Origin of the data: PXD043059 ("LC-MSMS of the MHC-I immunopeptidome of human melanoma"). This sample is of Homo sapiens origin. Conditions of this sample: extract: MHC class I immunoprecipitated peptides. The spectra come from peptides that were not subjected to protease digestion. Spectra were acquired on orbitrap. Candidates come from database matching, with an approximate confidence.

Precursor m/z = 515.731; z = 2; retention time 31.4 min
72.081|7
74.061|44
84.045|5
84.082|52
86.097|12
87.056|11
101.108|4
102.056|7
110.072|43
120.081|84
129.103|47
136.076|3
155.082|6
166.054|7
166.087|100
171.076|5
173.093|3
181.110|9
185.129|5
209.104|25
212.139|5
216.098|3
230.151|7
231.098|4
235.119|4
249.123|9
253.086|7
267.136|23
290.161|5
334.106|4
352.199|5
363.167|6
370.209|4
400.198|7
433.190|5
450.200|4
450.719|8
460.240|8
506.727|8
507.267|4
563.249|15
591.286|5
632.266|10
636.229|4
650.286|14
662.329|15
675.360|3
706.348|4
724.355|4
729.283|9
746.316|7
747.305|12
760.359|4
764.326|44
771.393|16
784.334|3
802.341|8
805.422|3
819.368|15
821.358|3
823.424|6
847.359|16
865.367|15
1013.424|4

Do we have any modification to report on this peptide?
The answer is no.

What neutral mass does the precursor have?
The m/z less the proton mass (1.00728), all multiplied by 2, is 1029.447 Da.

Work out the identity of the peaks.
166.09 is y1; 267.14 is y2; 230.15 is b2; 460.24 is b4; 563.25 is b5; 650.29 is b6; 764.33 is b7; 865.37 is b8; 433.19 is b8++; 249.12 is y2-H2O; 363.17 is y3-H2O; 450.20 is y4-H2O; 212.14 is b2-H2O; 632.27 is b6-H2O; 746.32 is b7-H2O; 747.31 is b7-NH3; 847.36 is b8-H2O; 101.11 is a1; 506.73 is p-H2O++; 216.10 is int. NT; 231.10 is int. TE; 334.11 is int. TEC; 74.06 is immonium T; 84.05 is immonium E-H2O; 84.08 is immonium K-NH3; 87.06 is immonium N; 102.06 is immonium E; 120.08 is immonium F

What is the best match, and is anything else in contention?
KTTECSNTF (0.99)

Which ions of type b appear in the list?
b2, b4, b5, b6, b7 and b8.

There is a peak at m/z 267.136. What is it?
m/z: 267.136 | Ion: y2 | Description: the last 2 residues (TF), charge 1+

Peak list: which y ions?
y1 and y2.

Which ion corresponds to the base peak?
The identity of the m/z 166.087 peak is y1: the last residue (F), charge 1+.